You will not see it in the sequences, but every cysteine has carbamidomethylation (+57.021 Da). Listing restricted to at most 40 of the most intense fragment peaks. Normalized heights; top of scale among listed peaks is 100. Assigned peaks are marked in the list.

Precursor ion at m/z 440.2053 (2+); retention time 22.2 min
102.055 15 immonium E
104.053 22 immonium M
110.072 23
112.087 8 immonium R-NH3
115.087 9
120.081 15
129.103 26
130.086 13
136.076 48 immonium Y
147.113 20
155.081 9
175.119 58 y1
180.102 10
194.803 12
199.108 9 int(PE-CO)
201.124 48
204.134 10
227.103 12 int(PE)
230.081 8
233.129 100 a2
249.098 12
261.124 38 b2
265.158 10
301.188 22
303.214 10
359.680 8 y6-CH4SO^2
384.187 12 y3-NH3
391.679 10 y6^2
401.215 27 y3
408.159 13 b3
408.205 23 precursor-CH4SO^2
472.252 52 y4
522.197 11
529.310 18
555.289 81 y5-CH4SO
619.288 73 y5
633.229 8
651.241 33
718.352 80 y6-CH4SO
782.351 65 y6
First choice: PYM[Oxidation]APER
Certainty: 0.99
Alternative assignments: none close
Calculated mass: 878.3956 Da; Precursor mass error: +0.5 ppm; Precursor neutral mass: 878.396 Da; Order not shown by the fragments: P5-E6

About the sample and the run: Sample origin: Homo sapiens. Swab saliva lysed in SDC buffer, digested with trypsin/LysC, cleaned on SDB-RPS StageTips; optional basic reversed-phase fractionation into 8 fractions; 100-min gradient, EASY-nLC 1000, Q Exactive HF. Sample details: material: saliva; clinical group: healthy; fraction: 1. Proteolysis: trypsin. Fragmentation: HCD.